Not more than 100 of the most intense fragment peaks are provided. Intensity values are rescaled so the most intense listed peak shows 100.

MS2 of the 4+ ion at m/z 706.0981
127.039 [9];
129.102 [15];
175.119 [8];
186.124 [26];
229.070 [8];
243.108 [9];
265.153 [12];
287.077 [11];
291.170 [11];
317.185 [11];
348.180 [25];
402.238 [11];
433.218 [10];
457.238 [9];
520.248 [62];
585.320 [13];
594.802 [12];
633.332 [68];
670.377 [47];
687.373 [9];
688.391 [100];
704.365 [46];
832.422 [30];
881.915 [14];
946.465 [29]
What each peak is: 175.119 is y1, 433.218 is y4, 520.248 is y5, 633.332 is y6, 704.365 is y7, 832.422 is y8, 946.465 is y9, 457.238 is b4, 594.802 is b12 2+, 881.915 is b18 2+, 186.124 is a2, 243.108 is internal NQ
ID: NVKDFGAKGDGVTDDTAAINQAISSGNR
Confidence in the match: very likely
Could also be: n/a
Calculated monoisotopic mass: 2820.3638 Da | Share of listed intensity explained: 53% | Cleavages seen: 10 of 27 | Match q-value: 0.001 | Protein match: Exo-beta-1,3-glucanase Exg0 (AFUA_1G14450, E9R226) | Location: 69-96 | Measured neutral mass: 2820.363 Da | Residues the ladder does not order: N1-D4, F5-V12, T13-A18, S25-N27

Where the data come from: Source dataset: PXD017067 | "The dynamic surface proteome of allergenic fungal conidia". Recorded for this sample: material: resting conidia. The proteins were cleaved with trypsin. Note that the instrument was Q Exactive.